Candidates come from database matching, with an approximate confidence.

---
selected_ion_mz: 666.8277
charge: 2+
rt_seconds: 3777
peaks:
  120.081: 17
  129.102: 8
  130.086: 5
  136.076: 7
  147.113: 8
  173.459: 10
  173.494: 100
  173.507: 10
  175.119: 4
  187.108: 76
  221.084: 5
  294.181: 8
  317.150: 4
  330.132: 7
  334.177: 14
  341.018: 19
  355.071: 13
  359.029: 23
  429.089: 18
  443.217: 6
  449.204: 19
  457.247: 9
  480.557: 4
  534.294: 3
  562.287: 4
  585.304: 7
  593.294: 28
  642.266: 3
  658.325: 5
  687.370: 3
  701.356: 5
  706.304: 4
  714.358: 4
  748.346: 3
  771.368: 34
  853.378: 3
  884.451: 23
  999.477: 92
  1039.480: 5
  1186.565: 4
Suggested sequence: FK[+58.0055]DLGEQYFK [75%]
Assignments:
y8	999.477
y6	771.368
y9^2	593.294
y7	884.451
b3	449.204
imm(F)	120.081
b2	334.177
y3	457.247
y2	294.181
y1-H2O	129.102
y1	147.113
imm(Y)	136.076
y4	585.304
b8	1039.480
y1-NH3	130.086
b4	562.287
b2-NH3	317.150
a4	534.294
b6	748.346

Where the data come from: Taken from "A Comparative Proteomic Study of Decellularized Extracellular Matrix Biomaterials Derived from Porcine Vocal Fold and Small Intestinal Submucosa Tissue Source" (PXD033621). This one is from Sus scrofa. Recorded for this sample: material: small intestinal submucosa; treatment: decellularized (commercial). The proteins had been digested by trypsin. MS used: Orbitrap Fusion.